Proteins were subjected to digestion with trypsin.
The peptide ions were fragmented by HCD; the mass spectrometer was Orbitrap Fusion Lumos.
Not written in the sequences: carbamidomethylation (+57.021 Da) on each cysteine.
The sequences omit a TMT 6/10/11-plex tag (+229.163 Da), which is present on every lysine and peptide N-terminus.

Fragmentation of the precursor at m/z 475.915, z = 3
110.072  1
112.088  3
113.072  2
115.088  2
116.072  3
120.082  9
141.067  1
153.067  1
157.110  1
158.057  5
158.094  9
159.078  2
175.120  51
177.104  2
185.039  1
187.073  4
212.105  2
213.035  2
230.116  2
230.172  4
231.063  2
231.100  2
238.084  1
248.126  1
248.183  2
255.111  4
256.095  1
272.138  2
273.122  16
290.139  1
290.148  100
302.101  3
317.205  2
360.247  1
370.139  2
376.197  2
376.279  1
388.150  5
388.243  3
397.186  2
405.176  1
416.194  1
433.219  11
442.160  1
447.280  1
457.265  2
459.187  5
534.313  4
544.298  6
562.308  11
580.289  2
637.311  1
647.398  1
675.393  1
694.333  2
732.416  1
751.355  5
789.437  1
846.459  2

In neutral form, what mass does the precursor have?
Applying (m/z − 1.00728) × 3 yields 1424.723 Da.

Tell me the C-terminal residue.
The residue is arginine (R).

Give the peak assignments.
y1 = 175.12, y4 = 376.20, y5 = 433.22, y6 = 580.29, y7 = 637.31, y8 = 694.33, y9 = 751.36, b1 = 317.21, b2 = 388.24, b4 = 562.31, b5 = 675.39, b6 = 732.42, b7 = 789.44, b8 = 846.46, y1-H2O = 157.11, y1-NH3 = 158.09, y5-NH3 = 416.19, b3-H2O = 457.27, b4-H2O = 544.30, a2 = 360.25, a3 = 447.28, a4 = 534.31, a5 = 647.40, imm. R-NH3 = 112.09, imm. F = 120.08, cleaved tag = 230.17

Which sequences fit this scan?
SASSLGGGFGGGSR (high, 99%)

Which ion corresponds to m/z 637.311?
The annotation at m/z 637.311 is y7, which stands for the last 7 residues (GFGGGSR), charge 1+.